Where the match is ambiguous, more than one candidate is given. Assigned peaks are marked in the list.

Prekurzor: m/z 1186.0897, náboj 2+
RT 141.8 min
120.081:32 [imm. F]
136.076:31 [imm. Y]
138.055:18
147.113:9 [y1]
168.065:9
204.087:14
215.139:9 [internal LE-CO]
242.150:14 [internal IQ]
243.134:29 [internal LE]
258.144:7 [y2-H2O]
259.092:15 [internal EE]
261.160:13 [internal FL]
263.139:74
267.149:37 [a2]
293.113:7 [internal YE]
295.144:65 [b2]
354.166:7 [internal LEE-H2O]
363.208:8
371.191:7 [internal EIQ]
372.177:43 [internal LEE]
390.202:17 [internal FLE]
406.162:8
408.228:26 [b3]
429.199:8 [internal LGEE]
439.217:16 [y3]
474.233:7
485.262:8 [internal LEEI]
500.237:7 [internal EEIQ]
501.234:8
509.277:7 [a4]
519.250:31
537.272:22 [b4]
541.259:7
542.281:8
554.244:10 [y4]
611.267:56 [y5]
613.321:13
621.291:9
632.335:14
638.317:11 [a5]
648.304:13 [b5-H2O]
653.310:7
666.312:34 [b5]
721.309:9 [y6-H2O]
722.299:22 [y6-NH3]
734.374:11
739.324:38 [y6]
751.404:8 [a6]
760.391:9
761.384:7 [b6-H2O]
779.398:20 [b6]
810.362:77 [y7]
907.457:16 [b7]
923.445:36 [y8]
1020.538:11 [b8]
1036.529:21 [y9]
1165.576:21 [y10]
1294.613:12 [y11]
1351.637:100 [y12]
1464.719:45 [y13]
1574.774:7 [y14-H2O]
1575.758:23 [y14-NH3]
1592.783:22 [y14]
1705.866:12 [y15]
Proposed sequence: FFLEEIQLGEELLAQGDYEK
Estimated probability: 0.99
Precursor mass error: +0.7 ppm; Explained intensity: 81%; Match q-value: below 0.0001; Protein's organism: Mus musculus

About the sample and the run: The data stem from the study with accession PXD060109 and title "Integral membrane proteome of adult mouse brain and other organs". The sample under study is from Mus musculus. Sample conditions: genotype: wild type; material: kidney; extract: integral membrane fraction (carbonate-extracted); time: adult. The proteins had been digested by trypsin.